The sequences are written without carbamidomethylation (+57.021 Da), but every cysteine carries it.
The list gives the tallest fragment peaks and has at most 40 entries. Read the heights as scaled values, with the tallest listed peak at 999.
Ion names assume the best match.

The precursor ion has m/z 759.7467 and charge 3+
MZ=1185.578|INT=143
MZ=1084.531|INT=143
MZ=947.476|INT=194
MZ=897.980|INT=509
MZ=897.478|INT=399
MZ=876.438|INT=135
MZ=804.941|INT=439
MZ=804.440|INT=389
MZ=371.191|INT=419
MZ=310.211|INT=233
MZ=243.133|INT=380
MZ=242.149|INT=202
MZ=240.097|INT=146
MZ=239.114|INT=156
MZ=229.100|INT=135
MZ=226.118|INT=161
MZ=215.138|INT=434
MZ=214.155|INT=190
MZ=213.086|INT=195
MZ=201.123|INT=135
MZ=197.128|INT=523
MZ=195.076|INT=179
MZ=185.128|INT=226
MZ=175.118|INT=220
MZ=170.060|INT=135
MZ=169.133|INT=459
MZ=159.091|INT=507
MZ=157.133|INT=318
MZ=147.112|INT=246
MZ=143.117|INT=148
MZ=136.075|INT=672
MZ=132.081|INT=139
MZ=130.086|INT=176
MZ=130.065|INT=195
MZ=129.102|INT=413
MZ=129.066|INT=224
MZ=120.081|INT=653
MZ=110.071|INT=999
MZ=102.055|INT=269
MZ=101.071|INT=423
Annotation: 175.118 is y1, 876.438 is y8, 947.476 is y9, 1084.531 is y10, 1185.578 is y11, 804.440 is y15²⁺, 897.478 is y16²⁺, 243.133 is b2, 371.191 is b3, 215.138 is a2, 310.211 is internal-PVL, 101.071 is immonium Q, 102.055 is immonium E, 110.071 is immonium H, 159.091 is immonium W, 804.941 is y15²⁺ 13C, 897.980 is y16²⁺ 13C
Ranking:
1. IEQIWPVLITHATAIEEGTR: strong, 90%
Mods: none; Explained intensity: 51%; Cleavages seen: 9 of 19; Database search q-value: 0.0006; Neutral mass: 2276.218 Da; Stretches of unproven order: I1-E2, P6-I9, T13-T19

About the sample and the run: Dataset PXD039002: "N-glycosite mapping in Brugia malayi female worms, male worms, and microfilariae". Source organism: Brugia malayi. The sample: material: microfilariae; time: microfilariae; treatment: PNGase F deglycosylation in 18O water; extract: total tryptic peptides (no enrichment). Cleavage enzyme: trypsin. Spectra were recorded on Q Exactive using HCD fragmentation.